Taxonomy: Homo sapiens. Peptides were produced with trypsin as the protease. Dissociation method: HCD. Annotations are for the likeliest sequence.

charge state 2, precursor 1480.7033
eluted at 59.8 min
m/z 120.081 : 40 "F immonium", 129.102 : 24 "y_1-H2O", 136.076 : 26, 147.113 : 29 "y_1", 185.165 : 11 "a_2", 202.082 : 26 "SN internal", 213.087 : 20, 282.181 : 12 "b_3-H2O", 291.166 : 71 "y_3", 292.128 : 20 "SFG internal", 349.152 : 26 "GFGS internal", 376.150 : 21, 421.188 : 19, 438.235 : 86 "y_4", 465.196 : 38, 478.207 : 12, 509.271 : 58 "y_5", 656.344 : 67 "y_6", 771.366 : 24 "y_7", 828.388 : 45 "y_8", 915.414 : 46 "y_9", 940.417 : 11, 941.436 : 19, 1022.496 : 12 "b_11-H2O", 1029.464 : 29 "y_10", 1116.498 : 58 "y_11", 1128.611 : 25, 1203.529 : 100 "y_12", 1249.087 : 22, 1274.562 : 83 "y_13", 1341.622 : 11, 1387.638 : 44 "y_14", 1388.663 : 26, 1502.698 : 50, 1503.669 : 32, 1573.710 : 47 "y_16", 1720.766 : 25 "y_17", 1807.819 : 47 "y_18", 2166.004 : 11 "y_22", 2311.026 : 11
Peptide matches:
  IVSFGFGSSTGLSFADLASSNSGDFAFGSK: confident
Modified residues: none
Molecular formula: C133H194N32O45
Theoretical neutral mass: 2959.3876 Da
Error: +1.5 ppm
Stretches of unproven order: I1-S8, S9-L12, A15-D16, G28-S29